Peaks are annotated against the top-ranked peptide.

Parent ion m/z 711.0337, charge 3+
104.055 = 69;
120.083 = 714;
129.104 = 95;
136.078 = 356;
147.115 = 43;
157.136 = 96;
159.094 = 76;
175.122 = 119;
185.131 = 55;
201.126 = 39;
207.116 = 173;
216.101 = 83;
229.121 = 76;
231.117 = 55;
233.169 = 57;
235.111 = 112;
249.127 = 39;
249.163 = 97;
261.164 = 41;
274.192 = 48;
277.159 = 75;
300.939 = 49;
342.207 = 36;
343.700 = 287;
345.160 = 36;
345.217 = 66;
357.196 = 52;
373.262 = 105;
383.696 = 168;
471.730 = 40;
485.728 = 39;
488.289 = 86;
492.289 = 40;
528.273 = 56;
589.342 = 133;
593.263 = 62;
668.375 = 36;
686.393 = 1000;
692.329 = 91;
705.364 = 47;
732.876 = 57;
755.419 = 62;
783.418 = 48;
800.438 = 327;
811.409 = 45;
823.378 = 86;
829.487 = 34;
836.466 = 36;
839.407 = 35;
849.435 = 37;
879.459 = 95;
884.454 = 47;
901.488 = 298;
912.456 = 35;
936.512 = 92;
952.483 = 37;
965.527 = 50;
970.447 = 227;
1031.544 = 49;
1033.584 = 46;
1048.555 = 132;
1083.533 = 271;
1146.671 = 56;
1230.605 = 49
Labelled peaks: 175.122 (y1 +R); 274.192 (y2 +V); 373.262 (y3 +V); 488.289 (y4 +D); 589.342 (y5 +T); 686.393 (y6 +P); 343.700 (y6 2+); 800.438 (y7 +N); 901.488 (y8 +T); 1048.555 (y9 +F); 235.111 (b2 +YA); 593.263 (b5 +DDK); 692.329 (b6 +V); 823.378 (b7 +M); 970.447 (b8 +F); 485.728 (b8 2+); 1083.533 (b9 +L); 1230.605 (b10 +F); 783.418 (y7-NH3); 884.454 (y8-NH3); 207.116 (a2); 705.364 (prec-NH3 3+); 216.101 (TN internal); 231.117 (VM internal); 233.169 (FL-CO internal); 249.127 (FT internal); 261.164 (FL internal); 104.055 (imm(M)); 120.083 (imm(F)); 136.078 (imm(Y))
Best candidate: YADDKVMFLFTNPTDVVR
Match probability: 99%
Modified residues: none
Calculated mass: 2130.0456 Da
Share of listed intensity explained: 72%
From protein: Fructose-specific PTS enzymes: IIB component (levE, A0A2X0QLZ7)
Organism: Brochothrix thermosphacta
Likely interfering peptide: YLLNSNLLFPTK (2+), giving 147.115 (y1); 277.159 (b2); 345.217 (y3); 492.289 (y4); 1033.584 (y9); 1146.671 (y10)

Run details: The protein sample was treated with trypsin for digestion. MS instrument: Q Exactive HF-X | fragmentation: HCD.